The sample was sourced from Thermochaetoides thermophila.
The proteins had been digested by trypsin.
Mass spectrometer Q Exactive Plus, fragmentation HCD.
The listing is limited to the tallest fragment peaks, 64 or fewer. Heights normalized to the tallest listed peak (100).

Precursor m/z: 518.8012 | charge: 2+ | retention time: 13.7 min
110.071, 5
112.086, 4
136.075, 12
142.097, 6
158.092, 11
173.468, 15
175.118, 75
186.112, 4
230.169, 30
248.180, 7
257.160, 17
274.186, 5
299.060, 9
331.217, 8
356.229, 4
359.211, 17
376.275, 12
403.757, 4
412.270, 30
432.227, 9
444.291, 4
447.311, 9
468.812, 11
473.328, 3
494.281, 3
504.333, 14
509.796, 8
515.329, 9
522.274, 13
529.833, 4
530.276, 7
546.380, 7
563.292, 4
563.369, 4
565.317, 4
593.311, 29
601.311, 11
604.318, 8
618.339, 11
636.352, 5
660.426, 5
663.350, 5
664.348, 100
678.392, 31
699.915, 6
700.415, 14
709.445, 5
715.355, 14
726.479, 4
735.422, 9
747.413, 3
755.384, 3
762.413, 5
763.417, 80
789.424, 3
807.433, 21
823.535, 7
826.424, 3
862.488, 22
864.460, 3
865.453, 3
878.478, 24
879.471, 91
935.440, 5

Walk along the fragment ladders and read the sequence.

The precursor at m/z 518.8012, charge 2+, has a neutral mass of 1035.588 Da.

Reading from the C-terminal end, the y series starts at water plus a proton (19.018):
y1 175.118: +156.100 = R
y2 274.186: +99.068 = V
y4 444.291: +170.105 = tentatively A + V, or G + L/I, order unknown
y5 515.329: +71.038 = A
y6 678.392: +163.063 = Y
Going from the last y ion to the whole peptide (MH+): 358.20 = E with the terminal +229.16

Beginning at a proton (1.007), read the b ions from the N-terminus:
b1 359.211: +358.204 = E with the terminal +229.16
b2 522.274: +163.063 = Y
b3 593.311: +71.037 = A
b4 664.348: +71.037 = A
b5 763.417: +99.069 = V
b6 862.488: +99.071 = V
From the final b ion to the whole peptide (MH+ minus water): 156.10 = R

We match the spectrum to [TMT6plex]-EYAAVVR, calculated mass 1035.592 Da.

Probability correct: 99%
Labelled peaks: 112.086 [R-NH3 immonium] | 136.075 [Y immonium] | 158.092 [y1-NH3] | 175.118 [y1] | 230.169 [intact tag] | 257.160 [y2-NH3] | 274.186 [y2] | 331.217 [a1] | 356.229 [y3-NH3] | 359.211 [b1] | 444.291 [y4] | 494.281 [a2] | 509.796 [precursor-H2O²⁺] | 515.329 [y5] | 522.274 [b2] | 565.317 [a3] | 593.311 [b3] | 636.352 [a4] | 664.348 [b4] | 678.392 [y6] | 735.422 [a5] | 763.417 [b5] | 862.488 [b6]